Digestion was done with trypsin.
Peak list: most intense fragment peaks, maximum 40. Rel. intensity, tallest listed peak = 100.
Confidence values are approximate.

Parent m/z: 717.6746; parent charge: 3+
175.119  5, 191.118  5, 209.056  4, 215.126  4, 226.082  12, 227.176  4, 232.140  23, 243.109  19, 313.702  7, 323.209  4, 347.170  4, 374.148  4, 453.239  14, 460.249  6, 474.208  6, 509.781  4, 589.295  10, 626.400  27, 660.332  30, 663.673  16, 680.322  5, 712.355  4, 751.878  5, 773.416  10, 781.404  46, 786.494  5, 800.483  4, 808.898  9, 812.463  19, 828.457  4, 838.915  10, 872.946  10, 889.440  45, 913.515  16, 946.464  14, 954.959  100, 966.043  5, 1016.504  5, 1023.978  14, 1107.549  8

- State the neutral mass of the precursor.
  A neutral mass of 2150.002 Da follows from (m/z − 1.00728) × 3.

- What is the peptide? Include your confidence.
  NQMTDLRFENELAEIDGR
Conf.: very strong, 99%

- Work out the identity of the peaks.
  175.119 is y1+, 226.082 is b2-NH3+, 232.140 is y2+, 243.109 is b2+, 347.170 is y3+, 374.148 is b3+, 460.249 is y4+, 589.295 is y5+, 660.332 is y6+, 773.416 is y7+, 781.404 is y13++, 838.915 is y14++, 889.440 is y15++, 954.959 is y16++, 1016.504 is y9+

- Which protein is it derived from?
  Coiled-coil protein (C24_LOCUS10909, A0A5S9X7I1), residues 93 to 110; the same sequence is also encoded elsewhere (other genes: 2).